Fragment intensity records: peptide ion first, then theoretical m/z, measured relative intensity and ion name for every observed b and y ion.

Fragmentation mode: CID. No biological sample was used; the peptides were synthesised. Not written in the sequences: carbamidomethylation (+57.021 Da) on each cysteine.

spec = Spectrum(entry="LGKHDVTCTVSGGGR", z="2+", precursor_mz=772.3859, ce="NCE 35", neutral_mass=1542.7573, peaks={232.1404: (100, "y2"), 289.1619: (100, "y3"), 299.2078: (500, "b3"), 346.1833: (600, "y4"), 433.2154: (1500, "y5"), 436.2667: (300, "b4"), 532.2838: (700, "y6"), 551.2936: (1801, "b5"), 599.7979: (100, "b11^2"), 623.2856: (10000, "y12^2"), 628.3086: (100, "b12^2"), 633.3315: (1300, "y7"), 650.3621: (3201, "b6"), 687.3331: (2900, "y13^2"), 715.8439: (1500, "y14^2"), 751.4097: (1100, "b7"), 793.3621: (2100, "y8"), 894.4098: (7402, "y9"), 911.4404: (600, "b8"), 993.4782: (4700, "y10"), 1012.4880: (400, "b9"), 1108.5051: (7002, "y11"), 1111.5564: (1000, "b10"), 1198.5885: (400, "b11"), 1245.5641: (6001, "y12"), 1255.6100: (200, "b12"), 1312.6315: (200, "b13"), 1369.6528: (200, "b14")})

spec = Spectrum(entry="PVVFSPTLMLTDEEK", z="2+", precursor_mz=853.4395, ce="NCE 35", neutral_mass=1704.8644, peaks={276.1554: (100, "y2"), 296.1969: (1100, "b3"), 405.1980: (200, "y3"), 433.2022: (100, "y7^2"), 443.2653: (1000, "b4"), 489.7443: (200, "y8^2"), 520.2249: (500, "y4"), 530.2973: (1700, "b5"), 540.2681: (200, "y9^2"), 588.7945: (200, "y10^2"), 621.2726: (900, "y5"), 627.3501: (400, "b6"), 632.3105: (200, "y11^2"), 705.8447: (300, "y12^2"), 728.3978: (400, "b7"), 734.3567: (1200, "y6"), 755.3789: (700, "y13^2"), 804.9131: (200, "y14^2"), 841.4818: (600, "b8"), 865.3972: (1500, "y7"), 972.5223: (700, "b9"), 978.4812: (500, "y8"), 1079.5289: (500, "y9"), 1085.6063: (700, "b10"), 1176.5817: (10000, "y10"), 1186.6541: (400, "b11"), 1263.6136: (6201, "y11"), 1301.6810: (400, "b12"), 1410.6821: (5298, "y12"), 1430.7236: (300, "b13"), 1509.7505: (3101, "y13"), 1559.7661: (300, "b14"), 1608.8190: (100, "y14")})

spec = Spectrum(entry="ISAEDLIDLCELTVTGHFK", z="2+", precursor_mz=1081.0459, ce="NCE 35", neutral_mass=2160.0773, peaks={431.2401: (100, "y3"), 488.2616: (600, "y4"), 516.2300: (1300, "b5"), 589.3093: (2100, "y5"), 596.2950: (400, "y10^2"), 629.3141: (1700, "b6"), 688.3777: (1400, "y6"), 710.3505: (1000, "y12^2"), 742.3981: (1000, "b7"), 789.4254: (3501, "y7"), 823.4346: (400, "y14^2"), 857.4251: (2200, "b8"), 880.9480: (900, "y15^2"), 902.5094: (3301, "y8"), 934.4589: (1200, "b17^2"), 945.4693: (2400, "y16^2"), 970.5092: (800, "b9"), 980.9879: (2000, "y17^2"), 1007.9932: (1801, "b18^2"), 1024.5039: (1500, "y18^2"), 1031.5520: (2000, "y9"), 1130.5398: (600, "b10"), 1191.5826: (5200, "y10"), 1259.5824: (900, "b11"), 1304.6667: (3501, "y11"), 1372.6665: (2500, "b12"), 1419.6937: (10000, "y12"), 1473.7141: (500, "b13"), 1532.7777: (3601, "y13"), 1572.7826: (400, "b14"), 1645.8618: (1100, "y14"), 1730.8517: (200, "b16"), 1760.8888: (700, "y15"), 1867.9106: (500, "b17")})